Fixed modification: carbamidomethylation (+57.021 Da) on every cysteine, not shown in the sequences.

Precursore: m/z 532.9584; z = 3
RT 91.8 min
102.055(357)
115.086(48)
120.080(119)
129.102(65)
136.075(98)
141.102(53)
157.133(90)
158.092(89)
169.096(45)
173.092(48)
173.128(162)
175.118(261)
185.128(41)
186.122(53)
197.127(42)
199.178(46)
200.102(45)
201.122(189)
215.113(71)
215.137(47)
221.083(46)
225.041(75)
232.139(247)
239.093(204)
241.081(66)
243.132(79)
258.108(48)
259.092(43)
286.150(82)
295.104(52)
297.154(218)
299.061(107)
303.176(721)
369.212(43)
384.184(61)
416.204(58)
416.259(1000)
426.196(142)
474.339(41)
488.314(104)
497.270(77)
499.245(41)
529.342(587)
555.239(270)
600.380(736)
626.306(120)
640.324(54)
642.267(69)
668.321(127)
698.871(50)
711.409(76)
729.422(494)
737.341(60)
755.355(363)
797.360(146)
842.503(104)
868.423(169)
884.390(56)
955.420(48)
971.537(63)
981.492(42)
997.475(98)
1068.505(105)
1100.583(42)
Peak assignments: y1 +R 175.12 | y2 +G 232.14 | y3 +A 303.18 | y4 +L 416.26 | y5 +L 529.34 | y6 +A 600.38 | y7 +E 729.42 | y8 +I 842.50 | y9 +E 971.54 | y10 +E 1100.58 | y13 2+ +PAQ 698.87 | b2 +IS 201.12 | b4 +PA 369.21 | b5 +Q 497.27 | b6 +E 626.31 | b7 +E 755.36 | b9 +IE 997.48 | b10 +A 1068.51 | y1-NH3 158.09 | y2-NH3 215.11 | y3-NH3 286.15 | y7-H2O 711.41 | b7-H2O 737.34 | a2 173.13 | internal-PA-CO 141.10 | internal-AL-CO 157.13 | internal-PA 169.10 | internal-AL 185.13 | internal-AQ 200.10 | internal-EI-CO 215.14 | internal-EE-H2O 241.08 | internal-EI 243.13 | internal-QE 258.11 | internal-EE 259.09 | internal-PAQ 297.15 | internal-SPAQ 384.18 | internal-PAQE 426.20 | internal-PAQEE 555.24 | internal-PAQEEI 668.32 | imm. E 102.06
Proposed sequence: ISPAQEEIEALLAGR
Assignment confidence: high
Modifications: none | Elemental formula: C69H117N19O24 | Intensity explained: 81% | Backbone bonds with an ion: 12 of 14 | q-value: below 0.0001 | From protein: Kinesin-like calmodulin-binding protein (AXG93_4225s1170, A0A176WSK4) | Species: Marchantia polymorpha | Measured neutral mass: 1595.853 Da

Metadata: Organism(s): Marchantia polymorpha. Proteins were digested with trypsin. Fragmentation by HCD; spectra measured on Q Exactive Plus.